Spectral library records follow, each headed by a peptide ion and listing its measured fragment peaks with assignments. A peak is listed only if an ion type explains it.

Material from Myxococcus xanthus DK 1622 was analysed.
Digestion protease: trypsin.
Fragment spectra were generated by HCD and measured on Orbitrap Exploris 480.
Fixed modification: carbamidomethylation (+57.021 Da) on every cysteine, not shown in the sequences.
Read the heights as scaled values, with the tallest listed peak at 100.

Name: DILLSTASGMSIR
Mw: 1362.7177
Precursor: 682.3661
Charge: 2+
productMz: [342.204,375.237,455.291,563.298,650.329,721.367,822.415,909.447,1022.530,1135.620]
abundance: [62,6,8,14,29,25,31,100,40,16]
ann: ["b3","y3","b4","y5","y6","y7","y8","y9","y10","y11"]
Assignment confidence: confident, 99%

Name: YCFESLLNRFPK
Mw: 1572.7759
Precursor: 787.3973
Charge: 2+
productMz: [296.105,324.101,471.165,547.341,661.375,705.854,774.447,778.372,778.873,887.534,957.544,974.567,1086.599,1103.596,1183.553,1250.679,1330.601]
abundance: [21,83,19,18,36,48,44,25,28,26,23,62,23,59,27,100,55]
ann: ["a2","b2","b3","y4","y5","y11 2+","y6","p-H2O 2+","p-NH3 2+","y7","y8-NH3","y8","y9-NH3","y9","b9","y10","b10"]
Assignment confidence: confident, 99%

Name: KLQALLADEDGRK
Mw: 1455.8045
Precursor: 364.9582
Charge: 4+
productMz: [293.651,360.170,360.235,370.245,395.689,441.284,443.222,452.231,475.265,500.260,554.362,569.293,604.310,608.326,719.335,790.367]
abundance: [27,73,33,28,100,84,54,73,25,26,42,27,30,21,62,49]
ann: ["y5-H2O 2+","y6 2+","y3","b3","y7 2+","b4","y8-H2O 2+","y8 2+","y4","y9-NH3 2+","b5","b11-NH3 2+","y5","y11 2+","y6","y7"]
Assignment confidence: confident, 98%

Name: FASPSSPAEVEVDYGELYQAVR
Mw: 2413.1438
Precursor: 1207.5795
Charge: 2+
productMz: [274.186,298.137,306.142,473.278,559.256,577.258,919.454,935.494,1055.002,1055.501,1098.542,1213.584,1312.646,1441.711,1540.738,1669.793,1837.918,1924.931]
abundance: [16,17,18,15,16,20,19,28,64,100,58,44,19,58,31,17,84,19]
ann: ["y2","internal PAE","b3","y4","b6-H2O","b6","y16 2+","y8","y19 2+","y19 2+ isotope","y9","y10","y11","y12","y13","y14","y16","y17"]
Assignment confidence: confident, 99%